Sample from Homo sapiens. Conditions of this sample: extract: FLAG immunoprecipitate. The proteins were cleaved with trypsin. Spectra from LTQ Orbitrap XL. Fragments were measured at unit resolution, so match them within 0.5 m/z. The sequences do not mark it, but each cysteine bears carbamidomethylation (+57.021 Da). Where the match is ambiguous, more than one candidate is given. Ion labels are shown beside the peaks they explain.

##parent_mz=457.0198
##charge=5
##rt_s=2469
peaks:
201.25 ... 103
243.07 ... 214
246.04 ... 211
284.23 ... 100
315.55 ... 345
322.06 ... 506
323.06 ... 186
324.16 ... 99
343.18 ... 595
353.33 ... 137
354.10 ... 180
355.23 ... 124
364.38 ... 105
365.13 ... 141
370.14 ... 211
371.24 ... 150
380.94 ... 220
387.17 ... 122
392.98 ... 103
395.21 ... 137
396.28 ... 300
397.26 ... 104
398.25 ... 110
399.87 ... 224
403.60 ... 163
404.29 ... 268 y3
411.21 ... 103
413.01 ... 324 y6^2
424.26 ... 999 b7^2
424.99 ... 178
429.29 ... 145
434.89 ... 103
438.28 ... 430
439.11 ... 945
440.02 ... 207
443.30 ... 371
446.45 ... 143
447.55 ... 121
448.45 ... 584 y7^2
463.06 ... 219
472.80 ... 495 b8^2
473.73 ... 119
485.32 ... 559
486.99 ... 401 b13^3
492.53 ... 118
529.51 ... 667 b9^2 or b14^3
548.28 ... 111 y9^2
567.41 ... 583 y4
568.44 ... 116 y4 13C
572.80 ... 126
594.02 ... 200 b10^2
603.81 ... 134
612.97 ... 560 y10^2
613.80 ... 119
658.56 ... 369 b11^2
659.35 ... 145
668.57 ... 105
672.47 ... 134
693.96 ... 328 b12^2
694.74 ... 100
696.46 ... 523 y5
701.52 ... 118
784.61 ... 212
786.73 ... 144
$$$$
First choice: HRDHAMVPLEEAAQEYQEK
Match probability: 0.99
Modifications: none
Formula: C97H149N29O33S
Calculated mass: 2280.0593 Da
Precursor error: +1.4 ppm
Bond coverage: 10 of 18
Protein match: E3 ubiquitin-protein ligase TRIM21 (TRIM21, P19474)
Organism: Homo sapiens
Observed mass: 2280.063 Da